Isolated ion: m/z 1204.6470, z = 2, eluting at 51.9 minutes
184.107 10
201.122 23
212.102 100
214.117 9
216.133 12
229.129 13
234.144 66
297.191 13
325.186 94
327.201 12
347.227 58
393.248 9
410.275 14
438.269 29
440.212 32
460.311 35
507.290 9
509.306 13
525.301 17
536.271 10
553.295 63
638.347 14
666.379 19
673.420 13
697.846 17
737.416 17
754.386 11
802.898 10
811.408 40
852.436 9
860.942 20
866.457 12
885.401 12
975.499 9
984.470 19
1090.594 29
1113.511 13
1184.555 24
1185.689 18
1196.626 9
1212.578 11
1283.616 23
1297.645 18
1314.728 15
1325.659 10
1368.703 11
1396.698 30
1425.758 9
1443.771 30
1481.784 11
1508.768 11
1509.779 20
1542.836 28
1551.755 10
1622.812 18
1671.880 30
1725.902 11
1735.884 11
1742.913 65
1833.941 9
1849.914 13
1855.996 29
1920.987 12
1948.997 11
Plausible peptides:
1. DLPNLLAEVEEGRDAINVILSK (99%)
Modifications: none
Formula: C105H178N28O36
Calculated monoisotopic mass: 2407.2959 Da
Share of listed intensity explained: 71%
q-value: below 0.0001
Protein: tRNA-2-methylthio-N(6)-dimethylallyladenosine synthase (miaB, A5FIU2)
Residues: 130-151
Precursor neutral mass: 2407.279 Da
Order not shown by the fragments: D1-L2, P3-N4, G12-D14, A15-I16, S21-K22
Peak identities:
y(2)	234.144
y(3)	347.227
y(4)	460.311
y(6)	673.420
y(11)	1185.689
y(12)	1314.728
y(13)	1443.771
y(14)	1542.836
y(15)	1671.880
y(16)	1742.913
y(17)	1855.996
y(20)^2	1090.594
b(4)	440.212
b(5)	553.295
b(6)	666.379
b(7)	737.416
b(8)	866.457
b(14)	1551.755
b(16)	1735.884
b(17)	1849.914
b(18)	1948.997
y(2)-H2O	216.133
y(13)-H2O	1425.758
y(16)-NH3	1725.902
b(5)-NH3	536.271
b(15)-H2O^2	802.898
a(2)	201.122
a(5)	525.301
a(18)	1920.987
internal-PN-CO	184.107
internal-PN	212.102
internal-NV	214.117
internal-LPN	325.186
internal-INV	327.201
internal-LPNL	438.269
internal-PNLLA	509.306
internal-PNLLAE	638.347

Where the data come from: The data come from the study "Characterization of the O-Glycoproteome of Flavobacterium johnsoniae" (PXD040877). The specimen is from Flavobacterium johnsoniae UW101. Experimental condition: strain: UW101; material: soluble fraction; extract: SDS-PAGE gel bands, trypsin digest. The protease here was trypsin. Acquired on Orbitrap Fusion Lumos.